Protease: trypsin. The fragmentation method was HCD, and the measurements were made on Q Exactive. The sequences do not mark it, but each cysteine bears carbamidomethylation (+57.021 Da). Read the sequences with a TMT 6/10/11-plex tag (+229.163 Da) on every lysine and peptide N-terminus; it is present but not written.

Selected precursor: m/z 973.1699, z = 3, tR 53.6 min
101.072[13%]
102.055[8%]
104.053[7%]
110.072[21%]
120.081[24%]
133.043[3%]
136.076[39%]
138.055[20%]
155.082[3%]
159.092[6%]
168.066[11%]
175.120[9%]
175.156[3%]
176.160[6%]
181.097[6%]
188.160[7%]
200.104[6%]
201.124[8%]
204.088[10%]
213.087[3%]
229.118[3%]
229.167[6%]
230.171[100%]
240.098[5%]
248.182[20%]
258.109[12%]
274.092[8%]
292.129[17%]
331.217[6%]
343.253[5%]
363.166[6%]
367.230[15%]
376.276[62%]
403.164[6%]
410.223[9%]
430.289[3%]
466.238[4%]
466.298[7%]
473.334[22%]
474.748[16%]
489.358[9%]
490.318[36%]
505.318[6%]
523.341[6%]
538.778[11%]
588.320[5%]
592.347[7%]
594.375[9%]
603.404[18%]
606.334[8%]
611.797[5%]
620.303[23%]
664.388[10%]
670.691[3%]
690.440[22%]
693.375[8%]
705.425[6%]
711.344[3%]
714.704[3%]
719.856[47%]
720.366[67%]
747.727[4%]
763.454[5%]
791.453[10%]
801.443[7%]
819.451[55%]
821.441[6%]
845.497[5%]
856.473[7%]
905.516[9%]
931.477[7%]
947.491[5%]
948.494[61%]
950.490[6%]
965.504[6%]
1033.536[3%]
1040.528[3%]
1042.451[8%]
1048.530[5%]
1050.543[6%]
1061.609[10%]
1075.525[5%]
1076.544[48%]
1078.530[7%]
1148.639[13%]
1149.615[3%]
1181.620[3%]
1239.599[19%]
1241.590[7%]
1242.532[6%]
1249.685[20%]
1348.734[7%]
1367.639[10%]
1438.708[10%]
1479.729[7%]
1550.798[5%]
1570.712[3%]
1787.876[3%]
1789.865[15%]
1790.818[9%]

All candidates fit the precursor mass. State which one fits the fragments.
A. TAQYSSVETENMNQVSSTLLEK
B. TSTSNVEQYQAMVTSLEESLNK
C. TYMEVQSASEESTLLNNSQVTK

TSTSNVEQYQAMVTSLEESLNK, candidate B.

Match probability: 99%
Annotated peaks: 230.171 (cleaved tag); 720.366 (b_5); 376.276 (y_1); 948.494 (b_7); 819.451 (b_6); 1076.544 (b_8); 136.076 (Imm-Y); 490.318 (y_2); 690.440 (y_4); 1249.685 (y_9); 1239.599 (b_9); 603.404 (y_3); 292.129 (internal QY); 1148.639 (y_8); 101.072 (Imm-Q); 258.109 (internal EQ); 1367.639 (b_10); 1061.609 (y_7); 1438.708 (b_11); 201.124 (internal VT); 606.334 (b_4); 102.055 (Imm-E); 931.477 (y_6-NH3); 801.443 (b_6-H2O); 1348.734 (y_10); 104.053 (Imm-M); 200.104 (internal QA); 363.166 (internal YQA); 331.217 (b_1); 588.320 (b_4-H2O); 240.098 (internal EQ-H2O); 229.118 (internal VE)